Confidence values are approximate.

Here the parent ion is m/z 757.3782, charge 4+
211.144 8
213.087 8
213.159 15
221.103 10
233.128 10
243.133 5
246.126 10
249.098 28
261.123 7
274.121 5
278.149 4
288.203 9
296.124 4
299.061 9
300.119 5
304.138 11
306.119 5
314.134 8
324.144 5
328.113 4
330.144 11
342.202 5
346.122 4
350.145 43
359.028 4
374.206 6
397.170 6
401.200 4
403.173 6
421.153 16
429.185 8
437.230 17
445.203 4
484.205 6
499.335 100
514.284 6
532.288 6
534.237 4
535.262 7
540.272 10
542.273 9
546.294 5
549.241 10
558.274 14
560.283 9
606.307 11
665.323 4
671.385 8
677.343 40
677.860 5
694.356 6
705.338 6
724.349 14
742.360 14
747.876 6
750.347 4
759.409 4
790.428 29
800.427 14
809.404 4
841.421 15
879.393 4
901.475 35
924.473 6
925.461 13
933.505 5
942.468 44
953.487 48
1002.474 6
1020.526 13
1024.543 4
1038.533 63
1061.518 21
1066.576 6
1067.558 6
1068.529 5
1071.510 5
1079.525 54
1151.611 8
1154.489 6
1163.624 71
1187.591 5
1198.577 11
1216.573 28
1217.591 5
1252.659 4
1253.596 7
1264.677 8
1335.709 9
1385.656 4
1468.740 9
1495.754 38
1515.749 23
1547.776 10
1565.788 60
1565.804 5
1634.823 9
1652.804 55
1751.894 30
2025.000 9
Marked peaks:
* 499.335 = y(4)
* 671.385 = y(6)
* 800.427 = y(7)
* 901.475 = y(8)
* 1038.533 = y(9)
* 1151.611 = y(10)
* 1252.659 = y(11)
* 1468.740 = y(13)
* 1565.788 = y(14)
* 1652.804 = y(15)
* 1751.894 = y(16)
* 2025.000 = y(18)
* 213.159 = b(2)
* 342.202 = b(3)
* 558.274 = b(5)
* 742.360 = b(7)
* 1002.474 = b(9)
* 1020.526 = y(9)-H2O
* 1335.709 = y(12)-H2O
* 1547.776 = y(14)-H2O
* 1634.823 = y(15)-H2O
* 924.473 = y(17)-NH3²⁺
* 540.272 = b(5)-H2O
* 724.349 = b(7)-H2O
* 296.124 = int. TDP-H2O
* 300.119 = int. DPS
* 314.134 = int. TDP
* 328.113 = int. ETD-H2O
* 346.122 = int. ETD
* 397.170 = int. DPSP
* 421.153 = int. PYC[+57.0215]
* 534.237 = int. PYC[+57.0215]I
* 665.323 = int. PDTTIH
Possible identities: {"VIETDPSPYC[+57.0215]IVSPDTTIHTEGDPVKR": "99%"}
Theoretical neutral mass: 3025.4703 Da
Intensity explained: 40%
Bond coverage: 16 of 26
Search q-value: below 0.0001
Taxon: Schistosoma mansoni
Measured neutral mass: 3025.484 Da
Residues the ladder does not order: V1-I2, T4-D5, P6-S7, P8-Y9, C10-I11, D15-T16, G22-D23, P24-R27

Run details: Species: Schistosoma mansoni. Conditions of this sample: material: male posterior third (back end); time: adult, 45 days after mouse infection; sex: male. The protein sample was treated with trypsin for digestion.